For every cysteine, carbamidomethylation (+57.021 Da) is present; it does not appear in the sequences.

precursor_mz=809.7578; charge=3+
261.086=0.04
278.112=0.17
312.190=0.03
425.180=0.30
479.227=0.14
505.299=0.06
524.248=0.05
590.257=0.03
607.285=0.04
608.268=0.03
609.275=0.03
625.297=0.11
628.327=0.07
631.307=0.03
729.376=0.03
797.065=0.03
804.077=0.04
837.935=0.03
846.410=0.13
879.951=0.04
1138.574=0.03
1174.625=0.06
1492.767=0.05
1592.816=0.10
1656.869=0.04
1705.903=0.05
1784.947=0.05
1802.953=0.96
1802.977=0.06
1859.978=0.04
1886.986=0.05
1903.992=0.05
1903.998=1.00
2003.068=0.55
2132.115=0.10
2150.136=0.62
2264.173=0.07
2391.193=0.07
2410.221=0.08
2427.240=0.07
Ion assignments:
261.086 b2-NH3
278.112 b2
312.190 TPL internal
425.180 b3
505.299 y4
524.248 b4
607.285 b5-H2O
608.268 b5-NH3
625.297 b5
804.077 precursor-NH3 3+
846.410 y7
1174.625 y10
1592.816 y14
1705.903 y15
1784.947 y16-H2O
1802.953 y16
1886.986 y17-NH3
1903.998 y17
2003.068 y18
2132.115 y19-H2O
2150.136 y19
2264.173 y20
2427.240 precursor
Peptide call: YNFVTPLTSMVVTKPEDETKK (confident, 99%)
Elemental formula: C109H175N25O35S | Error: +4.6 ppm | Bonds covered: 10 of 20 | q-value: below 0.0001 | Precursor neutral mass: 2426.252 Da | Order not fixed by the main ion series: T8-V11, V12-K14, P15-D17, E18-K21

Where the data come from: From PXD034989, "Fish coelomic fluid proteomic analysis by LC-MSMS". Protease used: trypsin. The peptides were measured on timsTOF Pro.